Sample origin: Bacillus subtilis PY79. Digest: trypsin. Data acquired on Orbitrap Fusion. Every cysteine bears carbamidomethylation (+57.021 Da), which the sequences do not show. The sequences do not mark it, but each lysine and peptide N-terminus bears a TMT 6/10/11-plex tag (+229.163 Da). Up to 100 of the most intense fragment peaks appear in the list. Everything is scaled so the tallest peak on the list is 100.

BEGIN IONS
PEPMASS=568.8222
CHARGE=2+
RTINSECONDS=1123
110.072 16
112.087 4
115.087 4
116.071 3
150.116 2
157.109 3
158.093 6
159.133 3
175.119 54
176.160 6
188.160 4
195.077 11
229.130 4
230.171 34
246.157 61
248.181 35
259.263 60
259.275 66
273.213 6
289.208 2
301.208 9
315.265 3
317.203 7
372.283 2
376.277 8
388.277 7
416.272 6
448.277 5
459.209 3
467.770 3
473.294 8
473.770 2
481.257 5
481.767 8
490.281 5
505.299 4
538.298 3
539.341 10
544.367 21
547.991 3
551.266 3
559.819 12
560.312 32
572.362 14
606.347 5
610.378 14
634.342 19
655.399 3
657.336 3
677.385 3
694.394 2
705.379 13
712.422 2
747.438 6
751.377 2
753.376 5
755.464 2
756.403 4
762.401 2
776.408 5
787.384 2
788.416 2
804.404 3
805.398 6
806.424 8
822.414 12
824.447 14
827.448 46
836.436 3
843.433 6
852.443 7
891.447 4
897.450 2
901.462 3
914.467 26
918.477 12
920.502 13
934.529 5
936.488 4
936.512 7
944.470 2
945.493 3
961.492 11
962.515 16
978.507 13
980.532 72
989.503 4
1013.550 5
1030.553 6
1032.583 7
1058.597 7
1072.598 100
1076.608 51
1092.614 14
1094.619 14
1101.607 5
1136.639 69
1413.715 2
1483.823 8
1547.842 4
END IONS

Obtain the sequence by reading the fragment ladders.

The neutral mass of the precursor (m/z 568.8222, 2+) is 1135.630 Da.

With a proton (1.007) as the starting point, the b ladder from the N-terminus reads:
b1 301.208: +300.201 = A with the terminal +229.16
b2 448.277: +147.069 = F
b3 505.299: +57.022 = G
b4 634.342: +129.043 = E
b5 705.379: +71.037 = A
b6 806.424: +101.045 = T
From the final b ion to the full peptide (MH+, water subtracted): 312.20 = tentatively R + R

Sequence with mass gaps: AFGEAT[312.20 Da].

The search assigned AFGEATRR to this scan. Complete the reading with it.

The gap of 312.20 is RR, calculated 312.202.
Peptide mass: 1135.630 Da (calculated).

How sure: 99%
Peaks accounted for: 112.087 R-NH3 immonium; 157.109 y1-H2O; 158.093 y1-NH3; 175.119 y1; 230.171 tag ion; 273.213 a1; 301.208 b1; 448.277 b2; 481.767 b7^2; 505.299 b3; 559.819 prec-H2O^2; 560.312 prec-NH3^2; 606.347 a4; 634.342 b4; 677.385 a5; 705.379 b5; 788.416 b6-H2O; 806.424 b6; 836.436 y7; 945.493 b7-NH3; 1136.639 prec